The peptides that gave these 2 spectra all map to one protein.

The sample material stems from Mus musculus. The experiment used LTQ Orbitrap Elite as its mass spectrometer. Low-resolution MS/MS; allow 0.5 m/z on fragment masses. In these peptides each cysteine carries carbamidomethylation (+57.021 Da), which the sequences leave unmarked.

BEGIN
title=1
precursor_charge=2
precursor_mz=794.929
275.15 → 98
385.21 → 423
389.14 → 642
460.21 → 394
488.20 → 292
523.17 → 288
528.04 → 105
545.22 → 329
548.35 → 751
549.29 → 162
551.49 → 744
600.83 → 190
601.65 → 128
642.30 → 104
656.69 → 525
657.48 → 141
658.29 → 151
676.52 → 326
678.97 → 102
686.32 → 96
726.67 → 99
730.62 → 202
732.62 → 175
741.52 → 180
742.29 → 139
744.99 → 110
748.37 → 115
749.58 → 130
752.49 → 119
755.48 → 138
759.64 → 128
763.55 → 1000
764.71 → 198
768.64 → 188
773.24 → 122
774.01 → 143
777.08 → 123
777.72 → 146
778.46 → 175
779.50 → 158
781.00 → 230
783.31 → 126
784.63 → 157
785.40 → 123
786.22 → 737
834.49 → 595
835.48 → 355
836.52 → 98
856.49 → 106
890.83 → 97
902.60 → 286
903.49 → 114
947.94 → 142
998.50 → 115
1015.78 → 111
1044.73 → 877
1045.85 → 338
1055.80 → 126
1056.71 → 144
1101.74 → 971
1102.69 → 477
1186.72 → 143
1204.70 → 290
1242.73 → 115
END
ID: (-nh3)-QYNVGPLASKYPLR
How sure: confident
Alternatives: -
Peak assignments: b2 = 275.15; y3 = 385.21; b3 = 389.14; a4 = 460.21; b4 = 488.20; b5 = 545.22; y4 = 548.35; y4 iso1 = 549.29; y10++ = 551.49; b6 = 642.30; y5-H2O or y12++ = 658.29; y5 = 676.52; b7 = 755.48; y6 = 763.55; y6 iso1 = 764.71; prec-H2O++ = 786.22; y7 = 834.49; y7 iso1 = 835.48; y9 = 1044.73; y9 iso1 = 1045.85; y10 = 1101.74; y10 iso1 = 1102.69; b11-H2O = 1186.72; b11 = 1204.70

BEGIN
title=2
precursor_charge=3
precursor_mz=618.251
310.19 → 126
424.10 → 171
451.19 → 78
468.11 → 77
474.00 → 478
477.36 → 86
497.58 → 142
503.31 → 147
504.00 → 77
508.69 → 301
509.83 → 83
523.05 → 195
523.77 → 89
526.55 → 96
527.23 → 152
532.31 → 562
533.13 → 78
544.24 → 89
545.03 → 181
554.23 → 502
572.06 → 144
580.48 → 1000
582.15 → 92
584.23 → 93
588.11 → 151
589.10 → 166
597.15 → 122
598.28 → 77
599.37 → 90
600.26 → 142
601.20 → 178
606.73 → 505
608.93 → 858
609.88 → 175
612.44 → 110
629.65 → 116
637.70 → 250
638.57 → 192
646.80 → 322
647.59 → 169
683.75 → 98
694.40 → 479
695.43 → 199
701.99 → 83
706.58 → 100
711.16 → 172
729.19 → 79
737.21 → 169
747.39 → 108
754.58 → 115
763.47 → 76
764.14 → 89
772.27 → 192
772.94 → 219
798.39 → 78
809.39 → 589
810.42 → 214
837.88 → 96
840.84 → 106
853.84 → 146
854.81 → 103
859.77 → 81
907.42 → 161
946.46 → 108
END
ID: (-nh3)-CDSSKWCHDNGVNYK
How sure: confident
Alternatives: -
Peak assignments: y2 = 310.19; y3 = 424.10; y8++ = 474.00; b8++ or y4 = 523.05; y13+++ = 532.31; y9++ = 554.23; b9++ or y5 = 580.48; prec-H2O+++ = 612.44; y10++ = 646.80; y6 = 694.40; y6 iso1 = 695.43; y11++ = 711.16; b6-H2O = 729.19; b6 = 747.39; y12++ = 754.58; b13-H2O++ = 763.47; b13++ = 772.27; y7 = 809.39; y7 iso1 = 810.42; b14++ = 853.84; b7 = 907.42; y8 = 946.46

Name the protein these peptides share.
Fibronectin (Fn1, P11276).